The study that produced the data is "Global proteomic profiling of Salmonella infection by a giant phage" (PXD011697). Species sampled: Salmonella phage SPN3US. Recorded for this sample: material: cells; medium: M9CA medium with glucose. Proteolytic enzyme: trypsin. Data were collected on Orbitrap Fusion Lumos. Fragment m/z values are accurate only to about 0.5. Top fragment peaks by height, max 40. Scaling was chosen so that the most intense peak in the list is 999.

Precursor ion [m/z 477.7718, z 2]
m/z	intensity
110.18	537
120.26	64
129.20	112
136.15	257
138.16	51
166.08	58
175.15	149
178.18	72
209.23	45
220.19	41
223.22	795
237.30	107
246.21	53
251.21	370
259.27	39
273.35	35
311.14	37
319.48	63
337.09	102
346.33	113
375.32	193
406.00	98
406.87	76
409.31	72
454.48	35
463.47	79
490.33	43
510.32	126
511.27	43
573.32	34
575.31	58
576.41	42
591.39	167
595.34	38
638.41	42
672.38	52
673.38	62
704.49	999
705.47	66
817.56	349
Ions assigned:
175.15	y1 +R
375.32	y3 +VT
490.33	y4 +D
591.39	y5 +T
704.49	y6 +L
817.56	y7 +I
409.31	y7++
251.21	b2 +HI
259.27	y2-NH3
573.32	y5-H2O
346.33	b3-H2O
223.22	a2
705.47	y6 13C
Best candidate: HILTDVTR 99%
PTMs: none | Formula: C41H71N13O13 | Theoretical neutral mass: 953.5294 Da | Error: -0.4 ppm | Matched intensity: 59% | Bonds covered: 6 of 7 | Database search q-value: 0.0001 | Precursor neutral mass: 953.529 Da | Stretches of unproven order: V6-T7